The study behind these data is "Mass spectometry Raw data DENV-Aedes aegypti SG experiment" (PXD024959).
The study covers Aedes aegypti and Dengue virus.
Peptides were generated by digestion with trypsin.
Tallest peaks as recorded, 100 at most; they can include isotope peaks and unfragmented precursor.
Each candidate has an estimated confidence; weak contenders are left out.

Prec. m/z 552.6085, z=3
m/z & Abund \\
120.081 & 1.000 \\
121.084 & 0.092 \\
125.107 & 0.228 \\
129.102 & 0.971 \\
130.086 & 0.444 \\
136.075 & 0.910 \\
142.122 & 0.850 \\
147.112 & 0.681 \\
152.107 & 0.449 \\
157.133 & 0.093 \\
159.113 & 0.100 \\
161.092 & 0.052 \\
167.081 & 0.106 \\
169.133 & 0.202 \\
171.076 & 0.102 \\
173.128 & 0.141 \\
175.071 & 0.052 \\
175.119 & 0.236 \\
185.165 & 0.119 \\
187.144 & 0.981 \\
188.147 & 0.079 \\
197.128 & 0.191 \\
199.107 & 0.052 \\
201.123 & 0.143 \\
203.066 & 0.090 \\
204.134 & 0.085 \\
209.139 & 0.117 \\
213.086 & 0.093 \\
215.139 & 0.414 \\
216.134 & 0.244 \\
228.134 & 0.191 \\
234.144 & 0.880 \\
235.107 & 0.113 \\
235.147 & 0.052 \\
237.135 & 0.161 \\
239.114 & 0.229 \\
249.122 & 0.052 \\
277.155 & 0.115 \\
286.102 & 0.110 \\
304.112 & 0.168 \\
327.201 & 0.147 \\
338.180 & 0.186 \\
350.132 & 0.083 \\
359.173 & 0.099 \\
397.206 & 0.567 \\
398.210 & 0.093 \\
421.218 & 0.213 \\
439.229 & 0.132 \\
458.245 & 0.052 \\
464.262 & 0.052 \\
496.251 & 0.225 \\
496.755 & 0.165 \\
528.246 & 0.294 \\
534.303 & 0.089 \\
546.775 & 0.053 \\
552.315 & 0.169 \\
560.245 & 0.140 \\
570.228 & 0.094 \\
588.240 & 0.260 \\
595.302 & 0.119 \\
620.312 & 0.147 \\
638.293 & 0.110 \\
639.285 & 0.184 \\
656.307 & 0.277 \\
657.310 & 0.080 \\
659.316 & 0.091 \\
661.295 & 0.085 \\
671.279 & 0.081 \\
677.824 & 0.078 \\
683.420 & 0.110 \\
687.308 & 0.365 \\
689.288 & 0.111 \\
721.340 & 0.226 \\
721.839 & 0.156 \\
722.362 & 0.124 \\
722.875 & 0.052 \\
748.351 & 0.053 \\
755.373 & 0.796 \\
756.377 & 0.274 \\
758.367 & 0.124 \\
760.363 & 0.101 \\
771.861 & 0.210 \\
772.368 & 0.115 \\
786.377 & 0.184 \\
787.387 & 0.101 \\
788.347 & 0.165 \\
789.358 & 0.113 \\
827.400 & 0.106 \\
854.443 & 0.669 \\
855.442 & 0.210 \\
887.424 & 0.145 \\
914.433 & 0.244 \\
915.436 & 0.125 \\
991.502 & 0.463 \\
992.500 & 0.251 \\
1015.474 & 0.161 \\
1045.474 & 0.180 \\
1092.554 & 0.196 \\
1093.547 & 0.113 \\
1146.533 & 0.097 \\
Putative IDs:
1) LTSDFTHVVQMYSK: 99%
PTMs: none
Chemical formula: C74H114N18O23S
Theoretical neutral mass: 1654.8025 Da
Intensity explained: 66%
Protein match: AAEL009398-PA (AaeL_AAEL009398, A0A1S4FMJ6)
Residues: 132-145
Taxon: Aedes aegypti
Assigned peaks: 120.081 is Imm-F | 187.144 is a(2)+ | 129.102 is y(1)-H2O+ | 136.075 is Imm-Y | 234.144 is y(2)+ | 755.373 is y(6)+ | 147.112 is y(1)+ | 854.443 is y(7)+ | 397.206 is y(3)+ | 991.502 is y(8)+ | 130.086 is y(1)-NH3+ | 215.139 is b(2)+ | 528.246 is y(4)+ | 656.307 is y(5)+ | 756.377 is y(6)+ isotope | 992.500 is y(8)+ isotope | 216.134 is y(2)-H2O+ | 239.114 is internal TH | 721.340 is y(12)++ | 496.251 is y(8)++ | 771.861 is y(13)++ | 855.442 is y(7)+ isotope | 1092.554 is y(9)+ | 197.128 is b(2)-H2O+ | 228.134 is internal VQ | 338.180 is internal THV | 639.285 is y(5)-NH3+ | 304.112 is internal TSD | 496.755 is y(8)++ isotope | 237.135 is internal HV | 721.839 is y(12)++ isotope | 620.312 is y(10)++ | 327.201 is internal VVQ | 209.139 is internal HV-CO | 772.368 is y(13)++ isotope | 286.102 is internal TSD-H2O | 638.293 is y(5)-H2O+ | 359.173 is internal VQM | 398.210 is y(3)+ isotope | 121.084 is Imm-F isotope | 203.066 is internal SD | 350.132 is internal SDF | 657.310 is y(5)+ isotope | 188.147 is a(2)+ isotope | 677.824 is y(11)++ | 546.775 is y(9)++ | 175.071 is internal SD-CO | 235.147 is y(2)+ isotope | 199.107 is y(3)++ | 458.245 is internal VVQM | 464.262 is internal HVVQ | 249.122 is internal FT